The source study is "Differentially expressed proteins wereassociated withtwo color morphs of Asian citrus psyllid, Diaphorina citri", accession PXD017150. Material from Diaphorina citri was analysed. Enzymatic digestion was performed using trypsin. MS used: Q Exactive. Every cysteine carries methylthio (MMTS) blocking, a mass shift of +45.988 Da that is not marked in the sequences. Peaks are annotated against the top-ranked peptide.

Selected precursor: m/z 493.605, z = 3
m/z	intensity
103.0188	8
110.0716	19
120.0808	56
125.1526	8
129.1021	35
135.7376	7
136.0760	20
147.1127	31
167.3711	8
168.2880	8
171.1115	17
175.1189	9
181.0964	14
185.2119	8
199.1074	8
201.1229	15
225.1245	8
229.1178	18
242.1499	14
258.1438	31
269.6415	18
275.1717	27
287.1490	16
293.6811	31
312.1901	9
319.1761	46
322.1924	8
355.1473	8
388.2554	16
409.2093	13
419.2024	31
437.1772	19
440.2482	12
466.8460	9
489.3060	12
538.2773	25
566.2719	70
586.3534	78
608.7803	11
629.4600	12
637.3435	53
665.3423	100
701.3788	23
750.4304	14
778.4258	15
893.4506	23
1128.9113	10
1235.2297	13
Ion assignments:
mz,ion
147.1127,y1 +K
275.1717,y2 +Q
388.2554,y3 +I
489.3060,y4 +T
586.3534,y5 +P
293.6811,y5²⁺
701.3788,y6 +D
419.2024,b3 +FRD
566.2719,b4 +F
665.3423,b5 +V
778.4258,b6 +L
893.4506,b7 +D
129.1021,y1-H2O
258.1438,y2-NH3
287.1490,b2-NH3
538.2773,a4
637.3435,a5
750.4304,a6
171.1115,internal PT-CO
181.0964,internal PT-H2O
199.1074,internal PT
201.1229,internal LD-CO
229.1178,internal LD
242.1499,internal IQ
312.1901,internal PTI
440.2482,internal PTIQ
120.0808,immonium F
Hits:
1. FRDFVLDPTIQK, firm
Modifications: none
Chemical formula: C69H107N17O19
Calculated monoisotopic mass: 1477.7929 Da
Matched intensity: 75%
Bonds covered: 9 of 11
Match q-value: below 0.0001
Measured neutral mass: 1477.793 Da
Stretches of unproven order: F1-D3